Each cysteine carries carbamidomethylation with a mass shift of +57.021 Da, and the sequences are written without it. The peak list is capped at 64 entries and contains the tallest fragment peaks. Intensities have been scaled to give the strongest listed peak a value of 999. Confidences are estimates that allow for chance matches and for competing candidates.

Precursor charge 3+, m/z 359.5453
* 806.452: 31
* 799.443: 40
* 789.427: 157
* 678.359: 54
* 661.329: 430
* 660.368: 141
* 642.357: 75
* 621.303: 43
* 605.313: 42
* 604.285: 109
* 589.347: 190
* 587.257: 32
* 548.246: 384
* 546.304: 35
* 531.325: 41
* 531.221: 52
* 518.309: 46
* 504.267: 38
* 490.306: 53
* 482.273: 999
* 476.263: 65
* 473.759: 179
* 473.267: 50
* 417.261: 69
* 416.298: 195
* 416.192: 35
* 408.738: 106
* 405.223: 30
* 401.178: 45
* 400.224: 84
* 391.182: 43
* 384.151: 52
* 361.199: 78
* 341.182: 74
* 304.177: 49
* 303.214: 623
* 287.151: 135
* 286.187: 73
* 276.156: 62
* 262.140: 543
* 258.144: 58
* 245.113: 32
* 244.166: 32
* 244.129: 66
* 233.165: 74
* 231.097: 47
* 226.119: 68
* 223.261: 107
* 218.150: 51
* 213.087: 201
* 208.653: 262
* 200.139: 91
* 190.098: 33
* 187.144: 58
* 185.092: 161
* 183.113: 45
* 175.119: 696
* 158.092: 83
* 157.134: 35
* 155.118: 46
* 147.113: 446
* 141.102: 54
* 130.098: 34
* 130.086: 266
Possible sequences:
#1 LFREDIKR [99%]
Elemental formula: C48H81N15O13; Calculated monoisotopic mass: 1075.6138 Da; Cleavages seen: 7 of 7; Order not shown by the fragments: none
Interpreted peaks:
* 806.452: 31 "unassigned"
* 799.443: 40 "y(6)-17"
* 789.427: 157 "unassigned"
* 678.359: 54 "unassigned"
* 661.329: 430 "b(5)"
* 660.368: 141 "y(5)"
* 642.357: 75 "y(5)-18"
* 621.303: 43 "unassigned"
* 605.313: 42 "unassigned"
* 604.285: 109 "unassigned"
* 589.347: 190 "unassigned"
* 587.257: 32 "unassigned"
* 548.246: 384 "FRED internal"
* 546.304: 35 "b(4)"
* 531.325: 41 "y(4)"
* 531.221: 52 "unassigned"
* 518.309: 46 "a(4)"
* 504.267: 38 "unassigned"
* 490.306: 53 "unassigned"
* 482.273: 999 "y(7)^2"
* 476.263: 65 "unassigned"
* 473.759: 179 "y(7)-17^2"
* 473.267: 50 "y(7)-18^2"
* 417.261: 69 "b(3)"
* 416.298: 195 "y(3)"
* 416.192: 35 "unassigned"
* 408.738: 106 "y(6)^2"
* 405.223: 30 "unassigned"
* 401.178: 45 "RED internal"
* 400.224: 84 "y(6)-17^2"
* 391.182: 43 "unassigned"
* 384.151: 52 "unassigned"
* 361.199: 78 "unassigned"
* 341.182: 74 "unassigned"
* 304.177: 49 "FR internal"
* 303.214: 623 "y(2)"
* 287.151: 135 "unassigned"
* 286.187: 73 "y(2)-17"
* 276.156: 62 "unassigned"
* 262.140: 543 "unassigned"
* 258.144: 58 "unassigned"
* 245.113: 32 "unassigned"
* 244.166: 32 "unassigned"
* 244.129: 66 "unassigned"
* 233.165: 74 "a(2)"
* 231.097: 47 "unassigned"
* 226.119: 68 "unassigned"
* 223.261: 107 "unassigned"
* 218.150: 51 "unassigned"
* 213.087: 201 "unassigned"
* 208.653: 262 "y(3)^2"
* 200.139: 91 "y(3)-17^2"
* 190.098: 33 "unassigned"
* 187.144: 58 "unassigned"
* 185.092: 161 "unassigned"
* 183.113: 45 "unassigned"
* 175.119: 696 "y(1)"
* 158.092: 83 "y(1)-17"
* 157.134: 35 "unassigned"
* 155.118: 46 "unassigned"
* 147.113: 446 "unassigned"
* 141.102: 54 "unassigned"
* 130.098: 34 "unassigned"
* 130.086: 266 "unassigned"

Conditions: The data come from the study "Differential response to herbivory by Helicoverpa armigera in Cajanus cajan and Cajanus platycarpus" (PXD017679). The sample material stems from Cajanus cajan. Sample conditions: material: leaf. enzyme=trypsin. Instrument used: Q Exactive HF.